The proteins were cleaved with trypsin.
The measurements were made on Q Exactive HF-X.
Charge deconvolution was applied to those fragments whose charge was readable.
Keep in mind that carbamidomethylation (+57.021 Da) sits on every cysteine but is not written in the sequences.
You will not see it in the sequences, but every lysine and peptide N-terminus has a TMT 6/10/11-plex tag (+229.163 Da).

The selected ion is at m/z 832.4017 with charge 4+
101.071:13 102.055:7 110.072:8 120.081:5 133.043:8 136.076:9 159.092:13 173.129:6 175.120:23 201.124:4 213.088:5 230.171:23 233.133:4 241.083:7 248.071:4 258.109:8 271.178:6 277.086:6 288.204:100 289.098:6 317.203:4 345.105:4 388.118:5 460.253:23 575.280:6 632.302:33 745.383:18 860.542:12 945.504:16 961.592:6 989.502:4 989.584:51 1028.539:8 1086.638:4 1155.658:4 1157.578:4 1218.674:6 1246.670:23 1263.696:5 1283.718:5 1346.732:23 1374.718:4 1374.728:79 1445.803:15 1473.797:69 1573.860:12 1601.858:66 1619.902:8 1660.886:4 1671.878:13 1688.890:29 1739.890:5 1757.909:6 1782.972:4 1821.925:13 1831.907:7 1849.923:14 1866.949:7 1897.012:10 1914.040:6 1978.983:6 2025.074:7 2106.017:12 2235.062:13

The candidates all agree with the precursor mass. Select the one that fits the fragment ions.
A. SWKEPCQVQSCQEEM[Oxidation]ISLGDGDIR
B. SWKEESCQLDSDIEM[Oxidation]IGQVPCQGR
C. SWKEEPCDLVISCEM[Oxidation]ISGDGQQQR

A = SWKEPCQVQSCQEEM[Oxidation]ISLGDGDIR. Match counts for b and y ions: 18 for A, 4 for B and 4 for C.

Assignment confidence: 0.99
Interpreted peaks:
y(1) 175.120
y(2) 288.204
y(4) 460.253
y(5) 575.280
y(6) 632.302
y(7) 745.383
y(9) 945.504
b(1) 317.203
b(3) 860.542
b(4) 989.584
b(5) 1086.638
b(6) 1246.670
b(7) 1374.728
b(8) 1473.797
b(9) 1601.858
b(10) 1688.890
b(13) 2106.017
b(14) 2235.062
y(2)-NH3 271.178
y(10)-CH4SO 1028.539
y(11)-CH4SO 1157.578
b(11)-NH3 1831.907
a(4) 961.592
a(6) 1218.674
a(7) 1346.732
a(8) 1445.803
a(9) 1573.860
a(10) 1660.886
int IS-CO 173.129
int IS 201.124
int SC 248.071
int QE 258.109
int EM[Oxidation] 277.086
int CQ 289.098
int GDGD 345.105
Imm-Q 101.071
Imm-E 102.055
Imm-C(cam) 133.043
Imm-W 159.092
cleaved tag 230.171